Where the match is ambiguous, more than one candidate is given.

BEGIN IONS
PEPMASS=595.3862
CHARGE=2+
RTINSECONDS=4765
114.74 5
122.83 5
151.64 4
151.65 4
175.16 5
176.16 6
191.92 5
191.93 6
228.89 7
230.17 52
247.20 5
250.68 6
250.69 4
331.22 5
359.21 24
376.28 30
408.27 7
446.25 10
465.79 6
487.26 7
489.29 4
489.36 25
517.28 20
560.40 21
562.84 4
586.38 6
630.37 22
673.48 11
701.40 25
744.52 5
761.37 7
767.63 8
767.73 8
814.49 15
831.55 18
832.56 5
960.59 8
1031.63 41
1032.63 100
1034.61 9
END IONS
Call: [+229.1629]-ESALALK[+229.1629] (strong, 90%)
Mods: a TMT 6/10/11-plex tag on the N-terminus and a TMT 6/10/11-plex tag on K7 | Formula: C48[13C]8H98N10[15N]2O15 | Theoretical neutral mass: 1188.7484 Da | Error: +8.0 ppm | Backbone bonds with an ion: 6 of 6 | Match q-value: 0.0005 | From protein: Phosphoribosylamine--glycine ligase (purD, A0A7Y7QFH7) | Protein positions: 13-19 | Taxon: Lacticaseibacillus rhamnosus
Matched peaks: {"y1": 376.28, "y2": 489.36, "y3": 560.40, "y4": 673.48, "y5": 744.52, "y6": 831.55, "b1": 359.21, "b2": 446.25, "b3": 517.28, "b4": 630.37, "b5": 701.40, "b6": 814.49, "a1": 331.22, "a3": 489.29, "prec-H2O²⁺": 586.38, "intact tag": 230.17}

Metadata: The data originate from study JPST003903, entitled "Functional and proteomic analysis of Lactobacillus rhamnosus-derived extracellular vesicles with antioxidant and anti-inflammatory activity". Sample: Lacticaseibacillus rhamnosus. Vesicles lysed in 8 M urea, reduced with DTT, alkylated with iodoacetamide, trypsin digested, C18 desalted, TMT 6-plex labelled and pooled; nano-LC on PepMap C18 50 cm, 180 min gradient, Orbitrap Exploris 480. Recorded for this sample: strain: BS-Pro-8 (KCTC 15876BP); material: bacterial vesicles (extracellular vesicles and cell-derived vesicles, pooled); method: TMT 6-plex, nano-LC C18, Orbitrap Exploris 480; tmt channels: extracellular vesicles and cell-derived vesicles. The digestion used trypsin. Frag. method: HCD.